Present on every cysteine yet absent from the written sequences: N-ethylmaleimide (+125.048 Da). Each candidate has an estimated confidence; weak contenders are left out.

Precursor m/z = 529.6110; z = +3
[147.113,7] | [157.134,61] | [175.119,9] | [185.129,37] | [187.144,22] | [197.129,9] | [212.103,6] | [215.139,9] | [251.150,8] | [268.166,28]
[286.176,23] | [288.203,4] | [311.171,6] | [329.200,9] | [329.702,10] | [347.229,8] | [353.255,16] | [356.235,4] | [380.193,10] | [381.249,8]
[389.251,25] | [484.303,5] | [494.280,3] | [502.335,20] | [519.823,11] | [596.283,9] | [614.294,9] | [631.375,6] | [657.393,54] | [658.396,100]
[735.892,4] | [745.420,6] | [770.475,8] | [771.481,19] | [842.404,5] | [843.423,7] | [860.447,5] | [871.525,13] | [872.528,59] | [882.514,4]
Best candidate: IHEFSIDNELTIR 0.99
Modifications: none
Molecular formula: C70H111N19O23
Monoisotopic mass: 1585.8100 Da
Error: +0.7 ppm
Explained intensity: 18%
Cleavages seen: 10 of 12
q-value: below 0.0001
Stretches of unproven order: I1-H2, F4-S5
Explained peaks:
* 175.12 = y1
* 288.20 = y2
* 389.25 = y3
* 502.34 = y4
* 631.38 = y5
* 745.42 = y6
* 860.45 = y7
* 251.15 = b2
* 380.19 = b3
* 614.29 = b5
* 842.40 = b7
* 843.42 = y7-NH3
* 596.28 = b5-H2O

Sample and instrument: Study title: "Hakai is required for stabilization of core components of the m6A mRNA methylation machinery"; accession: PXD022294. The sample analysed here came from Drosophila melanogaster. Conditions of this sample: strain: S2R+; material: cells; genotype: control knockdown (lacZ dsRNA). enzyme=trypsin. MS/MS on Q Exactive Plus, fragmentation by HCD.